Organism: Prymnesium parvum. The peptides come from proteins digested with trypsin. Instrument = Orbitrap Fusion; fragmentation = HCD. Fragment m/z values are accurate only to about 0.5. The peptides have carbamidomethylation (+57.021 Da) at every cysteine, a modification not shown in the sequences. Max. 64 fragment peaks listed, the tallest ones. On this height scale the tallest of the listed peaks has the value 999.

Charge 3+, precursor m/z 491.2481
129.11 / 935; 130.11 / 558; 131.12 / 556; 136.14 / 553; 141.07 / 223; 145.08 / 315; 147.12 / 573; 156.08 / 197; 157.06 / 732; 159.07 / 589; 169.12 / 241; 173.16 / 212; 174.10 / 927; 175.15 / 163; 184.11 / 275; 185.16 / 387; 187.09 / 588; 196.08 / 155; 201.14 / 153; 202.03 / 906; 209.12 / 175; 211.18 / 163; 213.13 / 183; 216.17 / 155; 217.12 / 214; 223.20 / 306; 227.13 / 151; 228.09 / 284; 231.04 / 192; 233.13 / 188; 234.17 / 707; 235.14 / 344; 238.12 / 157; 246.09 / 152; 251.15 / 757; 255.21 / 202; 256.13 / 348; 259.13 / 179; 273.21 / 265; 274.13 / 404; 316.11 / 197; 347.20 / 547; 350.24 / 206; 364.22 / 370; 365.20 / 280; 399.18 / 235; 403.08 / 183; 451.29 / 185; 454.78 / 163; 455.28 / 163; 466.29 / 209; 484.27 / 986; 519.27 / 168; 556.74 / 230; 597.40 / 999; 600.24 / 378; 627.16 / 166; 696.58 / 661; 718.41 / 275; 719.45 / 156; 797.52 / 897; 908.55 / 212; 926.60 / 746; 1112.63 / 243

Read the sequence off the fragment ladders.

Precursor record: m/z 491.2481 | charge 3+ | neutral mass 1470.722 Da.

y series, C-terminal residue first, counted from water plus a proton (19.018):
y1 147.12: +128.10 = K/Q
y2 234.17: +87.05 = S
y3 347.20: +113.03 = L/I
y4 484.27: +137.07 = H
y5 597.40: +113.13 = L/I
y6 696.58: +99.18 = V
y7 797.52: +100.94 = T
y8 926.60: +129.08 = E
y 1112.63: +186.03 = perhaps W, or A + D, or E + G, or S + V (order unknown)
The gap from the last y ion to the whole peptide (MH+) is 359.10, which corresponds to an unresolved gap

b ions: N-terminus first, starting mass one proton (1.007):
b2 202.03: +201.02 = perhaps N + S (order unknown)
b3 273.21: +71.18 = A

Between the cleavages of b 273.21 and y 1112.63, by the precursor mass: 86.90 = S

The steps fix [gap 201.02]AS[gap 186.03]ETVLHLS(K/Q), where a mass stands for residues that they leave open. L stands for leucine or isoleucine, which have the same mass.

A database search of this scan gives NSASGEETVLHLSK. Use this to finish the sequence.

NS accounts for the 201.02 gap (calc. 201.075).
GE accounts for the 186.03 gap (calc. 186.064).
Total: 1470.731 Da calculated, 1470.722 Da from the precursor.

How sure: 0.99
Peak annotations: 129.11 y1-H2O+ | 147.12 y1+ | 174.10 a2+ | 184.11 b2-H2O+ | 202.03 b2+ | 209.12 b5++ | 216.17 y2-H2O+ | 217.12 y2-NH3+ | 234.17 y2+ | 255.21 b3-H2O+ | 256.13 b3-NH3+ | 273.21 b3+ | 347.20 y3+ | 399.18 b5-H2O+ or y7++ | 454.78 y8-H2O++ | 466.29 y4-H2O+ | 484.27 y4+ | 519.27 y9-H2O++ | 556.74 y10++ | 597.40 y5+ | 600.24 y11++ | 696.58 y6+ | 797.52 y7+ | 908.55 y8-H2O+ | 926.60 y8+ | 1112.63 y10+